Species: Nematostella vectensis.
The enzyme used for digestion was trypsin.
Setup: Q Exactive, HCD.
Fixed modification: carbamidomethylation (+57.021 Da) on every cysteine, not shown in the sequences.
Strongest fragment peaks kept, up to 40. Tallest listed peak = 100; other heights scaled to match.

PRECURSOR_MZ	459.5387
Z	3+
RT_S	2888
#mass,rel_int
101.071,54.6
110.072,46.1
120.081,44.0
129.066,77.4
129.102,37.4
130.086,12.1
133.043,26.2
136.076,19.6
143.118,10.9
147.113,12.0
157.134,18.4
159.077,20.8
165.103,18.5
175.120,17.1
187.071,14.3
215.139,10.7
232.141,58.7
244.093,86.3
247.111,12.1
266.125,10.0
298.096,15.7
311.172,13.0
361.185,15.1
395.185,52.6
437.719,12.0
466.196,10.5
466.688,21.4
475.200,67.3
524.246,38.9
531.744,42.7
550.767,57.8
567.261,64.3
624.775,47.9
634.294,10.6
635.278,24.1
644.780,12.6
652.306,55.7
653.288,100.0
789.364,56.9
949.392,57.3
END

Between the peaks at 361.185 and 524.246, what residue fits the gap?
Peak-to-peak difference 163.061; matches tyrosine (Y), residue mass 163.063.

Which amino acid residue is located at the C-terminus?
R (arginine).

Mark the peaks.
y(1) (175.120); y(2) (232.141); y(3) (361.185); y(4) (524.246); y(5) (652.306); y(6) (789.364); y(6)^2 (395.185); y(7) (949.392); y(7)^2 (475.200); y(8)^2 (531.744); y(9)^2 (567.261); y(10)^2 (624.775); y(11)^2 (653.288); b(2) (129.066); b(3) (244.093); y(5)-18 (634.294); y(5)-17 (635.278); y(7)-18^2 (466.196); y(7)-17^2 (466.688); a(2) (101.071); DA-28 internal (159.077); DA internal (187.071); HQ internal (266.125); CH internal (298.096); H immonium (110.072); C(cam) immonium (133.043); Y immonium (136.076)

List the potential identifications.
AGDALCHQYEGR (confidence 0.99)

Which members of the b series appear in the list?
b2 and b3.